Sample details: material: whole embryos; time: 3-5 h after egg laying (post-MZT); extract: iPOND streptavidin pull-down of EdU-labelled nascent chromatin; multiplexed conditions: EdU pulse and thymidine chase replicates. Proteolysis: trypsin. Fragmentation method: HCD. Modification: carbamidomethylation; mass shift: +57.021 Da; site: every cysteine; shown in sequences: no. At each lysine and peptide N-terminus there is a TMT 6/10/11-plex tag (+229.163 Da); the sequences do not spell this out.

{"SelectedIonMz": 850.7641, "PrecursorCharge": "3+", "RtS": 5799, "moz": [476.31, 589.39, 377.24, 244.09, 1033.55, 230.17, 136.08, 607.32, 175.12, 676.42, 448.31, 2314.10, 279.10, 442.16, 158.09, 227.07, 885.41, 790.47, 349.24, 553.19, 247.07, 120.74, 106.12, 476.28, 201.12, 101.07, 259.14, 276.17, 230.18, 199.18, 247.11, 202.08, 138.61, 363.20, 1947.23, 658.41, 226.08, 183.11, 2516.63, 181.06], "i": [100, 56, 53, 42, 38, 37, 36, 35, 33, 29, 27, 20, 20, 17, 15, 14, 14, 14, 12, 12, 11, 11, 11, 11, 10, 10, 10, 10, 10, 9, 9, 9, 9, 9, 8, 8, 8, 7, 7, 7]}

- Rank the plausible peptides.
  1. FVLSNQDLIDQYYDMLSTR, 0.99

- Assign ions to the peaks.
  101.07: imm(Q), 136.08: imm(Y), 158.09: y1-NH3, 175.12: y1, 183.11: LS-H2O internal, 201.12: LS internal, 202.08: SN internal, 230.17: tag ion, 244.09: QD internal, 247.07: DM internal, 259.14: y2-NH3, 276.17: y2, 279.10: YD internal, 349.24: a1, 363.20: y3, 377.24: b1, 442.16: YYD internal, 448.31: a2, 476.28: y4, 476.31: b2, 589.39: b3, 607.32: y5, 658.41: b4-H2O, 676.42: b4, 790.47: b5, 885.41: y7, 1033.55: b7

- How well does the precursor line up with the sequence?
  We calculate m/z 850.7631, so the error is +1.2 ppm.

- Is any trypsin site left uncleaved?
  No, none.

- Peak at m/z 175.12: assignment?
  Peak at m/z 175.12, assigned y1: the last residue (R), charge 1+.